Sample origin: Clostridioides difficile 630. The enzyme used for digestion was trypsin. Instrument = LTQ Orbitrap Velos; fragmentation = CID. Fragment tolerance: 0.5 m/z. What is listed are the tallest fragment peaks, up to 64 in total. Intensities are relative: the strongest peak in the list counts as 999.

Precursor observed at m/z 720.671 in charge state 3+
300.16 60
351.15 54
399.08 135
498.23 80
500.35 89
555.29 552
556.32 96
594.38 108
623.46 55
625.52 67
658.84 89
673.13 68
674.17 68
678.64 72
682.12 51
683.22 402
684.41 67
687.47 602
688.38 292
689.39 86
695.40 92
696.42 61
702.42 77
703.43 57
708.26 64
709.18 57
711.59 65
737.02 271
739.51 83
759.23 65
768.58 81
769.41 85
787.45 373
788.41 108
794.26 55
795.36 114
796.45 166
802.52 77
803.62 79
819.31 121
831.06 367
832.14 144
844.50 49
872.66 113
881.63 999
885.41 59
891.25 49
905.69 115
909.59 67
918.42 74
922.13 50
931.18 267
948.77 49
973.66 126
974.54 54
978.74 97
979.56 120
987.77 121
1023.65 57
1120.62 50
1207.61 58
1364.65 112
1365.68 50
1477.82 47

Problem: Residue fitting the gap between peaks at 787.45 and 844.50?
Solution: A difference of 57.05 is observed; it matches glycine (G), residue mass 57.02.

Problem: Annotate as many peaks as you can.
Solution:
y16(2+): 881.63
y12(2+): 687.47
y5: 555.29
y6 or b13(2+): 683.22
b8: 787.45
y15(2+): 831.06
y13(2+): 737.02
y17(2+): 931.18
y7: 796.45
y7(2+) or b4: 399.08
y18(2+): 987.77
b17(2+): 905.69
y16-18(2+): 872.66
b13: 1364.65
b8+i: 788.41
y10(2+): 594.38
y18-18(2+) or b18(2+): 978.74
y5+i: 556.32
b5: 500.35
y11(2+): 658.84
b8-18: 769.41
b14(2+): 739.51
y4: 498.23
b15(2+): 803.62
y14(2+): 802.52
b3: 300.16
y3: 351.15
y17-18(2+): 922.13
b13+i: 1365.68
b11: 1120.62
b9: 844.50
b14: 1477.82

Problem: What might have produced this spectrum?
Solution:
- ADLVTGMVGEFDELQGFM[+15.9949]GK | 99%

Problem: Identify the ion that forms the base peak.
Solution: m/z 881.63 = y16(2+); the last 16 residues (TGMVGEFDELQGFMGK), charge 2+.

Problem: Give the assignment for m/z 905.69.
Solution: The m/z 905.69 peak is b17(2+), meaning the first 17 residues (ADLVTGMVGEFDELQGF), charge 2+.

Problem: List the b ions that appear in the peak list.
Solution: b3, b5, b8, b9, b11, b13, b14, b15 and b17.